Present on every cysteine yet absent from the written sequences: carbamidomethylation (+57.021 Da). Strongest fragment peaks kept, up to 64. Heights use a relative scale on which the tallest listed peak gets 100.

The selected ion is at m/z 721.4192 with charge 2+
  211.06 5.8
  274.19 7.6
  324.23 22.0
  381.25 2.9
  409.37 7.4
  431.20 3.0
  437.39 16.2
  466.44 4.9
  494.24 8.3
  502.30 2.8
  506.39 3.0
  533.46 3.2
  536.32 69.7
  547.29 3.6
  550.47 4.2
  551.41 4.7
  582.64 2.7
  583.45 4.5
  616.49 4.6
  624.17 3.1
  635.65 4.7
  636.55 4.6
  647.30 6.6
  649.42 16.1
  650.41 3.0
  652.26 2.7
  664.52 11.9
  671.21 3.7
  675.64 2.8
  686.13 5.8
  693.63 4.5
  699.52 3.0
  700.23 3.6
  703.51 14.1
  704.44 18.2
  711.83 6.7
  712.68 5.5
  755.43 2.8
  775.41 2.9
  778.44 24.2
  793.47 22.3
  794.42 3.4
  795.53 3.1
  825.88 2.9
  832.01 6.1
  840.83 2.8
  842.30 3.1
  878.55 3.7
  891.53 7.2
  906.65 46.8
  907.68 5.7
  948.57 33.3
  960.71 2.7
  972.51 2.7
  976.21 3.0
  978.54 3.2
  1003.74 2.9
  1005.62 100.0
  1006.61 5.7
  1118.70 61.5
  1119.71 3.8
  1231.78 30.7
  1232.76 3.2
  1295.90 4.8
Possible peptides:
1) PLIIGGIEIPYEK - 0.99
Mods: none; Chemical formula: C69H112N14O19; Calculated monoisotopic mass: 1440.8228 Da; Precursor error: +0.7 ppm; Intensity explained: 77%; Protein match: 2-C-methyl-D-erythritol 2,4-cyclodiphosphate synthase (ispF, Q06756); Protein positions: 18-30; Organism: Bacillus subtilis; Order not fixed by the main ion series: P1-L2, Y11-E12
Marked peaks: 536.32 -> y4+, 649.42 -> y5+ +I, 778.44 -> y6+ +E, 891.53 -> y7+ +I, 948.57 -> y8+ +G, 1005.62 -> y9+ +G, 1118.70 -> y10+ +I, 1231.78 -> y11+ +I, 616.49 -> y11++, 211.06 -> b2+ +PL, 324.23 -> b3+ +I, 437.39 -> b4+ +I, 551.41 -> b6+ +GG, 664.52 -> b7+ +I, 793.47 -> b8+ +E, 906.65 -> b9+ +I, 1003.74 -> b10+ +P, 1295.90 -> b12+ +YE, 533.46 -> b6-H2O+, 409.37 -> a4+, 466.44 -> a5+, 494.24 -> b5+ or y9-H2O++, 650.41 -> y5+ isotope, 794.42 -> b8+ isotope, 907.68 -> b9+ isotope, 1006.61 -> y9+ isotope, 1119.71 -> y10+ isotope, 1232.76 -> y11+ isotope

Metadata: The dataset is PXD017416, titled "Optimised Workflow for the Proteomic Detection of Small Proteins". Source species: Bacillus subtilis subsp. subtilis str. 168. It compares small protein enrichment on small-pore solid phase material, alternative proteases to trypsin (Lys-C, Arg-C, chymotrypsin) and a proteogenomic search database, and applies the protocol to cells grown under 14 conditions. Conditions of this sample: strain: 168 trp+; material: cells; extract: trypsin digest; method: LTQ Orbitrap Elite, CID. Protease: trypsin. Ion dissociation was performed by CID. Fragment m/z values are accurate only to about 0.5.